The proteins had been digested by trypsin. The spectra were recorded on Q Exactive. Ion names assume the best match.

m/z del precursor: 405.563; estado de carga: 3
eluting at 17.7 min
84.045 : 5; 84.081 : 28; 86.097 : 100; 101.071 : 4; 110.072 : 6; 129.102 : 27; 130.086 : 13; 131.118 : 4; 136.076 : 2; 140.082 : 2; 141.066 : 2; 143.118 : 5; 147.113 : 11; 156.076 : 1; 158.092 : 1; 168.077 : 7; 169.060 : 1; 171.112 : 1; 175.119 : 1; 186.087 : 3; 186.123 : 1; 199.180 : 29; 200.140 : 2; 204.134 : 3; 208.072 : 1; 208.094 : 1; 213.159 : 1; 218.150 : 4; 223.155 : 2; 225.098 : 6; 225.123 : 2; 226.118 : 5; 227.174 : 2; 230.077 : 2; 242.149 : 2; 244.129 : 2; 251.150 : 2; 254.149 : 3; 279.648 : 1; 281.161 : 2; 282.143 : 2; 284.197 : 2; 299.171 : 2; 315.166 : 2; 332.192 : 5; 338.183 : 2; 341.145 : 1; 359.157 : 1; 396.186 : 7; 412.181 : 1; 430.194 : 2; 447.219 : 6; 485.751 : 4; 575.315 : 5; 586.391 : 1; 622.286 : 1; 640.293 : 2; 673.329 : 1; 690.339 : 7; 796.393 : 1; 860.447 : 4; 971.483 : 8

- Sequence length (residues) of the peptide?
  11 residues in total.

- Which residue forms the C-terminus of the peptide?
  That is lysine (K).

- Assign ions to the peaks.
  84.045 is imm(Q-NH3), 84.081 is imm(K-NH3), 86.097 is imm(L/I), 101.071 is imm(Q), 129.102 is y1-H2O+, 130.086 is y1-NH3+, 143.118 is GI-CO internal, 147.113 is y1+, 158.092 is QG-CO internal, 171.112 is GI internal, 186.087 is QG internal, 199.180 is a2+, 200.140 is y2-H2O+, 218.150 is y2+, 227.174 is b2+, 230.077 is DN internal, 242.149 is IQ internal, 244.129 is DK internal, 279.648 is y5-NH3++, 299.171 is IQG internal, 315.166 is y3-NH3+, 332.192 is y3+, 359.157 is DKD internal, 430.194 is y4-NH3+, 447.219 is y4+, 485.751 is y9-H2O++, 575.315 is y5+, 690.339 is y6+, 860.447 is y8+, 971.483 is y9-NH3+

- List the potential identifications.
    LIQGIDKDNAK: 0.99

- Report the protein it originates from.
  Nucleotide-binding protein BG04_2957 (BG04_2957, A0A0B6AL62), residues 99 to 109.

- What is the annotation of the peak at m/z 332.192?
  The peak at m/z 332.192 is the ion y3+, which here means the last 3 residues (NAK), charge 1+.

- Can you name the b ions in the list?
  b2.

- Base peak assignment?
  At m/z 86.097 the ion is imm(L/I), which denotes the immonium ion of leucine or isoleucine.